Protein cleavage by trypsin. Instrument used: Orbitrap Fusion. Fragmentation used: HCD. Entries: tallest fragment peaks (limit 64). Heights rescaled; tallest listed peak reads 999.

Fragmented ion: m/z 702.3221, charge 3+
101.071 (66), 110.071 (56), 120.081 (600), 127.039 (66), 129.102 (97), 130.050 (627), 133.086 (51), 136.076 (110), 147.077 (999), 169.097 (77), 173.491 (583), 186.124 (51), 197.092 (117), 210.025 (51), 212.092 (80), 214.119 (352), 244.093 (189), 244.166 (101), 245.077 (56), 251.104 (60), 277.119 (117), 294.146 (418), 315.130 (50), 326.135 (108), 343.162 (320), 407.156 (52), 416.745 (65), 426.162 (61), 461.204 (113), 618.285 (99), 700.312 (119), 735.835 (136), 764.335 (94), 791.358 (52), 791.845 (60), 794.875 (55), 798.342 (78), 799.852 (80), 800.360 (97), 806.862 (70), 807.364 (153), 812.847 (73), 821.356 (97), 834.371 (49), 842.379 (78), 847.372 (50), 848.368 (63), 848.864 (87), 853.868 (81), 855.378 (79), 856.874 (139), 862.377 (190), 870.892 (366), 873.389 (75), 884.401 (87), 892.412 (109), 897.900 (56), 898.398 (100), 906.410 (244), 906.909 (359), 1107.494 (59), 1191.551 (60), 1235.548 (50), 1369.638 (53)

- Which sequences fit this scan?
  VNEYSFLNHQHQDAGAFQ
Confidence: 0.99

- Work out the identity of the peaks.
  101.071  imm Q
110.071  imm H
120.081  imm F
130.050  y1-NH3
136.076  imm Y
147.077  y1
186.124  a2
197.092  b2-NH3
214.119  b2
244.093  int(NE)
251.104  int(YS)
277.119  y2-NH3
294.146  y2
315.130  int(QDA)
326.135  b3-NH3
343.162  b3
407.156  int(NEY)
791.358  y14-H2O^2+
798.342  b13-NH3^2+
806.862  b13^2+
842.379  b14^2+
855.378  y8-H2O
862.377  b15-NH3^2+
870.892  b15^2+
873.389  y8
897.900  b16-NH3^2+
898.398  b16-NH3^2+ iso1
906.410  b16^2+
906.909  b16^2+ iso1
1369.638  b11